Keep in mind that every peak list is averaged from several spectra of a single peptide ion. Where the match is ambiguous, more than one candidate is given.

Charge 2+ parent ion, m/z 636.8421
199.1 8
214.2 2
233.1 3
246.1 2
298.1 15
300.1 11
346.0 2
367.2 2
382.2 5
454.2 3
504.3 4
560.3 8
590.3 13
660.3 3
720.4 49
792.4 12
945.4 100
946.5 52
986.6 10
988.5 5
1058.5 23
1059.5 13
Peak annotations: 945.4 (y9), 946.5 (y9 iso1), 720.4 (y6), 1058.5 (y10), 1059.5 (y10 iso1), 300.1 (a3), 454.2 (a5), 367.2 (b4-H2O)
Rank 1: DVLGPAMFPGLR (confidence 0.90)
Calculated mass: 1271.6696 Da
Explained intensity: 73%
Cleavages seen: 3 of 11
Residues whose order the peaks leave open: D1-V2, G4-A6, M7-R12

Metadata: Source species: Zea mays. The technique used to fragment the peptides was HCD. Expect fragment mass errors of up to 0.5 m/z.